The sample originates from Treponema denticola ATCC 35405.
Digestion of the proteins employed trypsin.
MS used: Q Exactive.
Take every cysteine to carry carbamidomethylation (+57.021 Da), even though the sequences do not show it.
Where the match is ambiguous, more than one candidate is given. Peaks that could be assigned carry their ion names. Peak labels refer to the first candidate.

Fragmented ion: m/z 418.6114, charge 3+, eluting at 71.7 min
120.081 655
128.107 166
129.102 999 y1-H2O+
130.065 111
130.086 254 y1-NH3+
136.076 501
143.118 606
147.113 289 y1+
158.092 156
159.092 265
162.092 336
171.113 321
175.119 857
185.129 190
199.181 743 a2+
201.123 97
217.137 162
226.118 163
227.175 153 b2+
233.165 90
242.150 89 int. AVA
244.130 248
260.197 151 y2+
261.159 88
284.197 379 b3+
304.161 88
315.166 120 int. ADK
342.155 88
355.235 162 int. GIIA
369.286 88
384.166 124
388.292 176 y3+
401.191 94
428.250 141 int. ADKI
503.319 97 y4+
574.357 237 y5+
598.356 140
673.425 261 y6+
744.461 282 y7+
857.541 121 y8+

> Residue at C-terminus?
Lysine, i.e. K.

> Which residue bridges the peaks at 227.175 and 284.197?
A difference of 57.022 is observed; it matches glycine (G), residue mass 57.021.

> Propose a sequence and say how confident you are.
LIGIIAVADKIK
Conf.: 99%

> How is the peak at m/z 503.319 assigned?
The signal at m/z 503.319 is annotated y4+: the last 4 residues (DKIK), charge 1+.